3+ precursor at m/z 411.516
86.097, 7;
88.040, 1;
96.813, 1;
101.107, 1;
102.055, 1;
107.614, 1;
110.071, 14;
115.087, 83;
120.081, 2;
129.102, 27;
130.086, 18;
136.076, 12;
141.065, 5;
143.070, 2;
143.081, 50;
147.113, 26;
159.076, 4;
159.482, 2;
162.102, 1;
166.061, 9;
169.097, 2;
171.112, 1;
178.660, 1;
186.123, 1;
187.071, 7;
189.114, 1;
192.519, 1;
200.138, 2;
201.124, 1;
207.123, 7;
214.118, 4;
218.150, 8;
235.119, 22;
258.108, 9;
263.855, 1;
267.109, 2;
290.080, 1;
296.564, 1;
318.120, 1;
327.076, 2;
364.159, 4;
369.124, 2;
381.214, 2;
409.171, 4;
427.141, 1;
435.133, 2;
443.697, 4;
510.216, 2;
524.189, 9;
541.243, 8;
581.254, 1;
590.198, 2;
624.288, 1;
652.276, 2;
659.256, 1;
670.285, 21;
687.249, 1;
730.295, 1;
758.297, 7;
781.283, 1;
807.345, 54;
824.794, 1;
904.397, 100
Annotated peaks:
88.04	Imm-D
101.11	Imm-K
102.06	Imm-E
110.07	Imm-H
115.09	a2
129.10	y1-H2O
130.09	y1-NH3
136.08	Imm-Y
143.08	b2
147.11	y1
159.08	internal AD-CO
186.12	a3
187.07	internal AD
200.14	y2-H2O
201.12	y2-NH3
207.12	internal PH-CO
214.12	b3
218.15	y2
235.12	internal PH
258.11	internal AAD
267.11	internal HE
290.08	internal EC(+57.02)
364.16	y9^3
381.21	y3
427.14	internal HEC(+57.02)
443.70	y7-H2O^2
510.22	y8^2
524.19	internal PHEC(+57.02)
541.24	y4
581.25	y10^2
590.20	internal HEC(+57.02)Y
652.28	y5-H2O
670.29	y5
807.35	y6
904.40	y7
Leading candidate: AAADPHEC(+57.02)YAK
Reliability: very strong, 99%
Modifications: carbamidomethylation on C8; Molecular formula: C52H77N15O18S; Calculated mass: 1231.5292 Da; Explained intensity: 89%; Cleavages seen: 10 of 10; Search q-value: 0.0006; Protein match: Albumin (ALB, P02768); Location: 386-396; Precursor neutral mass: 1231.526 Da; Peptide ends: one end was not made by the enzyme

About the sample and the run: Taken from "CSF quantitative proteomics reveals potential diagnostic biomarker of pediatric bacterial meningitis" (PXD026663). The sample was taken from Homo sapiens. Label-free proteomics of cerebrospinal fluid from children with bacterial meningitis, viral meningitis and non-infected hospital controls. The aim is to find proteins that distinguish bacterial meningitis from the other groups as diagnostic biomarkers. CSF 50 ul, RapigestSF denaturation, DTT reduction, IAM alkylation, overnight trypsin digestion, desalting; nanoLC (EASY-nLC 1000) Q Exactive Plus, 120 min gradient, DDA HCD. Recorded for this sample: material: cerebrospinal fluid. The proteins had been digested by trypsin. The software merged each recognised isotope cluster into one peak at charge 1.